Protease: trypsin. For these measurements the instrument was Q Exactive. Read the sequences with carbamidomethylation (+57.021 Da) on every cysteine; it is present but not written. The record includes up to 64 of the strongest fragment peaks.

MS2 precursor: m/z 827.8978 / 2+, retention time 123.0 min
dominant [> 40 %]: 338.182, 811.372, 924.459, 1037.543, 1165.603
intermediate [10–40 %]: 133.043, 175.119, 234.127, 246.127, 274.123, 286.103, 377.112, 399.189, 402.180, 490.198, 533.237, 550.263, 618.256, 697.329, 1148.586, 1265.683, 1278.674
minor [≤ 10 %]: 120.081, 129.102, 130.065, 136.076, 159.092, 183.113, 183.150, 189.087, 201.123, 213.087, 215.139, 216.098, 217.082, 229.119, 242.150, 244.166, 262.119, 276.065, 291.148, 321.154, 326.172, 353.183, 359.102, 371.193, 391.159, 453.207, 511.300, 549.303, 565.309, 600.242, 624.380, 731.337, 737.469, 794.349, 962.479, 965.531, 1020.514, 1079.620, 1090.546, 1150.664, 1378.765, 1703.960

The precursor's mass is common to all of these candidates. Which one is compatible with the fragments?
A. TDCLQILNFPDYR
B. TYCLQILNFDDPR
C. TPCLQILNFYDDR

Pick A, TDCLQILNFPDYR. b and y ions matched in the spectrum: 15 for A, 1 for B and 1 for C.

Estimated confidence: 0.99
Peak annotations:
120.081	Imm-F
133.043	Imm-C(cam)
136.076	Imm-Y
175.119	y1
189.087	a2
213.087	internal PD
217.082	b2
242.150	internal LQ
246.127	internal CL-CO
262.119	internal NF
274.123	internal CL
276.065	internal DC
321.154	y2-NH3
338.182	y2
359.102	b3-H2O
377.112	b3
402.180	internal CLQ
453.207	y3
490.198	b4
533.237	y4-NH3
550.263	y4
600.242	b5-H2O
618.256	b5
697.329	y5
731.337	b6
794.349	y6-NH3
811.372	y6
924.459	y7
1020.514	y8-NH3
1037.543	y8
1165.603	y9
1278.674	y10